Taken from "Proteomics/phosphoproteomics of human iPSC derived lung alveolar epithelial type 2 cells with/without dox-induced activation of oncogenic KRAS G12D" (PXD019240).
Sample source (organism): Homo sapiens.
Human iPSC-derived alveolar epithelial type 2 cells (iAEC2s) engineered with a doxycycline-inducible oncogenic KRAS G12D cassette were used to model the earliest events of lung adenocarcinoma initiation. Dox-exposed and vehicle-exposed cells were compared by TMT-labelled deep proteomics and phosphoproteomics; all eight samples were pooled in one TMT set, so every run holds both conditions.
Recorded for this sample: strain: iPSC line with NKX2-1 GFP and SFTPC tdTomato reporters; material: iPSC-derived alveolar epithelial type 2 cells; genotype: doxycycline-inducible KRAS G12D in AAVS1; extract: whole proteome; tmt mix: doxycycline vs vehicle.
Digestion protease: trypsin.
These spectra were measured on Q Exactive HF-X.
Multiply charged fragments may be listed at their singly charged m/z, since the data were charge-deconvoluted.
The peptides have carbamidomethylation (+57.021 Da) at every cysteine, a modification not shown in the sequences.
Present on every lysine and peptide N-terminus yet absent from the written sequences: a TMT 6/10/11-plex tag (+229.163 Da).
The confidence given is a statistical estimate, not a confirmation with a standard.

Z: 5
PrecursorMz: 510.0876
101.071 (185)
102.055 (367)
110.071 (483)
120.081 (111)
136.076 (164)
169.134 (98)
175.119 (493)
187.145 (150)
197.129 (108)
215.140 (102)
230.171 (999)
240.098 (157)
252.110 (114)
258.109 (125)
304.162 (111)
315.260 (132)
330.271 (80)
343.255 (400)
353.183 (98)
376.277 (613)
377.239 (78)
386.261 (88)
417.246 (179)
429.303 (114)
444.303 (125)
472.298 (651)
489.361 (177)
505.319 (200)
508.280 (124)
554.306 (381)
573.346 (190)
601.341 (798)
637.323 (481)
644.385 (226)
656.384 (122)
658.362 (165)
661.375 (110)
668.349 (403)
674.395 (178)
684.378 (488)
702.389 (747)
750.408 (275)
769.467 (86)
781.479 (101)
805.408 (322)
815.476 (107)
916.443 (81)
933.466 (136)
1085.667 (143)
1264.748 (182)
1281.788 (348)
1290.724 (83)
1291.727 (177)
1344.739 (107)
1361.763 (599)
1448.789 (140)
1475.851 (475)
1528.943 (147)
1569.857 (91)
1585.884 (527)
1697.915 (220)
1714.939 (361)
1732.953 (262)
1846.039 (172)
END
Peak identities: y1 = 175.119, y2 = 304.162, y3 = 417.246, y4 = 554.306, y5 = 668.349, y6 = 805.408, y7 = 933.466, y8 = 1290.724, y9 = 1361.763, b1 = 343.255, b2 = 472.298, b3 = 601.341, b4 = 702.389, b5 = 815.476, y7-NH3 = 916.443, y9-NH3 = 1344.739, y11-NH3 = 1585.884, b4-H2O = 684.378, a1 = 315.260, a2 = 444.303, a3 = 573.346, a4 = 674.395, int TL-CO = 187.145, int TL-H2O = 197.129, int TL = 215.140, int EQ-H2O = 240.098, int HN = 252.110, int EQ = 258.109, int AK = 429.303, imm Q = 101.071, imm E = 102.055, imm H = 110.071, whole tag = 230.171
Putative peptide: LEETLEQLAKQHNHLER (99%)
Calculated monoisotopic mass: 2545.4018 Da; Error: -0.1 ppm; Share of listed intensity explained: 62%; Cleavages seen: 14 of 16; Protein: Oxysterol-binding protein 1 (OSBP, P22059); Species: Homo sapiens; Neutral mass: 2545.402 Da